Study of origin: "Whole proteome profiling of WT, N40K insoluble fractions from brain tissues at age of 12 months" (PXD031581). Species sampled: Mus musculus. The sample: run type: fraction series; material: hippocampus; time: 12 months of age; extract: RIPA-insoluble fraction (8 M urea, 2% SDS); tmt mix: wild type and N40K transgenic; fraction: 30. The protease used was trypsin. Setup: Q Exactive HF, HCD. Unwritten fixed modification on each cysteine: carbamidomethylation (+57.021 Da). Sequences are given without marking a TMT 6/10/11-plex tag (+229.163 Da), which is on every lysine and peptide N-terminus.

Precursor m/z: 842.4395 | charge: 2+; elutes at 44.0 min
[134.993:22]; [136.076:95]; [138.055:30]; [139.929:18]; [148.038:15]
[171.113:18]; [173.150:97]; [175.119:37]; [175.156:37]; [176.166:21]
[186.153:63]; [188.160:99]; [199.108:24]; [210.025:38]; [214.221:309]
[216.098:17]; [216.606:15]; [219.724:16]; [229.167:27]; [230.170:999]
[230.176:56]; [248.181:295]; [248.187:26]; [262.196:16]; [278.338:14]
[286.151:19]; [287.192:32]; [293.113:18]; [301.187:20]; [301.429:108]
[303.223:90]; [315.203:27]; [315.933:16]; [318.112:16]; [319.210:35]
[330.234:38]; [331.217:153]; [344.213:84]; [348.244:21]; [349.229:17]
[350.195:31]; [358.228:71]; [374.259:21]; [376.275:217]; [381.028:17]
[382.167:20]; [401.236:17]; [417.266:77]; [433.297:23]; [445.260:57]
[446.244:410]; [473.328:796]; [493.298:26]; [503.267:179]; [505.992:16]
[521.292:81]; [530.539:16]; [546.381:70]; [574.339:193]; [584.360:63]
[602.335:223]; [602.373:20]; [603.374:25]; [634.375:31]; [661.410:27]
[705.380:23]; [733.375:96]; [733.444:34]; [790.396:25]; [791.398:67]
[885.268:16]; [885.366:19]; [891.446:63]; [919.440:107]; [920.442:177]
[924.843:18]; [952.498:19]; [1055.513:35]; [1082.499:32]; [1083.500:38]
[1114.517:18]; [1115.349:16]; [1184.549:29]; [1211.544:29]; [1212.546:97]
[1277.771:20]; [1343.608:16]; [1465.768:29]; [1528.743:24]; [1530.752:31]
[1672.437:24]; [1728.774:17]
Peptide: TDGVMGEYEPK, 99%
Monoisotopic mass: 1682.8591 Da
Explained intensity: 56%
Organism: Mus musculus
Precursor neutral mass: 1682.864 Da
Order not fixed by the main ion series: none
Peak annotations:
136.076 Imm-Y
230.170 whole tag
303.223 a1
318.112 internal-MGE
331.217 b1
376.275 y1
446.244 b2
473.328 y2
503.267 b3
574.339 a4
584.360 y3-H2O
602.335 b4
602.373 y3
705.380 a5
733.375 b5
790.396 b6
891.446 a7
919.440 b7
1082.499 b8
1083.500 b8 isotope
1211.544 b9